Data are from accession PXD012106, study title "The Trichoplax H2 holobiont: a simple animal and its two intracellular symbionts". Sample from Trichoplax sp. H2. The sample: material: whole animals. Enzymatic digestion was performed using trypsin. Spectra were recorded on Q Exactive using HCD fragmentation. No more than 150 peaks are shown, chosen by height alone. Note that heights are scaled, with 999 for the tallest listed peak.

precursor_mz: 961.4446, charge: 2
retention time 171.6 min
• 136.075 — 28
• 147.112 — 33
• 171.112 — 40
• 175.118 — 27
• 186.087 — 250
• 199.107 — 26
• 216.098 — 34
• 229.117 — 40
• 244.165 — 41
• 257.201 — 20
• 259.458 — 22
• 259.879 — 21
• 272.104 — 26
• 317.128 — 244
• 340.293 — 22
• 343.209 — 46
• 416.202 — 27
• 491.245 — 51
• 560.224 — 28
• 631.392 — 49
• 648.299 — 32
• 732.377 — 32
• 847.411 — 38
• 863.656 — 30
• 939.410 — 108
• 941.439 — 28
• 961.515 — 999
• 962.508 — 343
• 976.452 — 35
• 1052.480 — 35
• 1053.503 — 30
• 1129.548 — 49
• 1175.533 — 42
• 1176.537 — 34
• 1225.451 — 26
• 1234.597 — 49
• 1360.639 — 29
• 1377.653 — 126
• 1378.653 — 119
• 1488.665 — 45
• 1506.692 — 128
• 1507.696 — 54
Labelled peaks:
y1 +K 147.112
y4 +ENT 491.245
y6 +QL 732.377
y7 +D 847.411
y8 +E 976.452
y13 1377.653
y14 +E 1506.692
b2 +AN 186.087
b3 +M 317.128
b4 +V 416.202
y13-NH3 1360.639
y14-H2O 1488.665
internal-NT 216.098
internal-VE 229.117
y13 isotope 1378.653
y14 isotope 1507.696
Sequences that fit:
1) ANMVEGSGSLEDQLENTK [high]
Molecular formula: C77H128N22O33S | Calculated monoisotopic mass: 1920.8735 Da | Explained intensity: 37% | Bond coverage: 9 of 17 | Protein match: SH3 domain-containing protein (TRIADDRAFT_59818, B3S6I6) | Protein positions: 2172-2189 | Observed mass: 1920.875 Da | Order not shown by the fragments: A1-N2, G6-L10, Q13-L14, E15-T17